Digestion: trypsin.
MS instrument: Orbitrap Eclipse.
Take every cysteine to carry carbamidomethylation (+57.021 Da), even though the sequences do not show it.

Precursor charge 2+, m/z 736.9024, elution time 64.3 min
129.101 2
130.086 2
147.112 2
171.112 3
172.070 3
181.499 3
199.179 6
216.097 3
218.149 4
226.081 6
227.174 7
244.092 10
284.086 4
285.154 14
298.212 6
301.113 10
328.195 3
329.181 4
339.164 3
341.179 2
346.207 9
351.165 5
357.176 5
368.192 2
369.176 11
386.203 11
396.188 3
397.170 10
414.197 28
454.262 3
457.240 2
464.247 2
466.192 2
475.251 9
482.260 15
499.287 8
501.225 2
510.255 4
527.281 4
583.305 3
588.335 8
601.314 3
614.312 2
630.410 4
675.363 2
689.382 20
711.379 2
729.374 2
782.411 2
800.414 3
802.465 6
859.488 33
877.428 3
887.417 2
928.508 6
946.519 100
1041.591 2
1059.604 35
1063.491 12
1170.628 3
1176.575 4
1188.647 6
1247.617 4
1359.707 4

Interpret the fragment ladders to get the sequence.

The precursor m/z of 736.9024 at charge 2+ translates to a neutral mass of 1471.790 Da.

Reading the y ions from the C-terminus, with water plus a proton (19.018) as the start:
y1 147.112: +128.094 = K
y2 218.149: +71.037 = A
y3 346.207: +128.058 = Q
y4 475.251: +129.044 = E
y5 588.335: +113.084 = L/I
y6 689.382: +101.047 = T
y7 802.465: +113.083 = L/I
y8 859.488: +57.023 = G
y9 946.519: +87.031 = S
y10 1059.604: +113.085 = L/I
y11 1188.647: +129.043 = E
y13 1359.707: +171.060 = a gap consistent with G + N
From the last y ion to the whole peptide (MH+): 113.09 = L/I

With a proton (1.007) as the starting point, the b ladder from the N-terminus reads:
b2 171.112: +170.105 = a gap consistent with A + V, or G + L/I
b3 285.154: +114.042 = N
b4 414.197: +129.043 = E
b5 527.281: +113.084 = L/I
b6 614.312: +87.031 = S

b 171.112 plus y 1359.707 differs from the neutral mass plus two protons by 57.01 = G

The spectrum matches LGNEISGLTLEQAK, whose calculated mass is 1471.788 Da. Caveat: nothing in these steps tells L from I.

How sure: 99%
Labelled peaks: [(129.101, "y1-H2O"), (130.086, "y1-NH3"), (147.112, "y1"), (171.112, "b2"), (172.070, "int. GN"), (216.097, "int. NE-CO"), (218.149, "y2"), (226.081, "int. NE-H2O"), (244.092, "int. NE"), (285.154, "b3"), (301.113, "int. GNE"), (328.195, "y3-H2O"), (329.181, "y3-NH3"), (339.164, "int. NEI-H2O"), (346.207, "y3"), (357.176, "int. NEI"), (386.203, "a4"), (396.188, "b4-H2O"), (397.170, "b4-NH3"), (414.197, "b4"), (457.240, "y4-H2O"), (475.251, "y4"), (499.287, "a5"), (510.255, "b5-NH3"), (527.281, "b5"), (588.335, "y5"), (614.312, "b6"), (689.382, "y6"), (802.465, "y7"), (859.488, "y8"), (928.508, "y9-H2O"), (946.519, "y9"), (1041.591, "y10-H2O"), (1059.604, "y10"), (1170.628, "y11-H2O"), (1188.647, "y11"), (1359.707, "y13")]
Probably mixed in: ILAIGESDDNSVIK (2+, m/z 737.39): b2 227.174, b3 298.212, y6 675.363, y8 877.428, y10 1063.491, y11 1176.575, y12 1247.617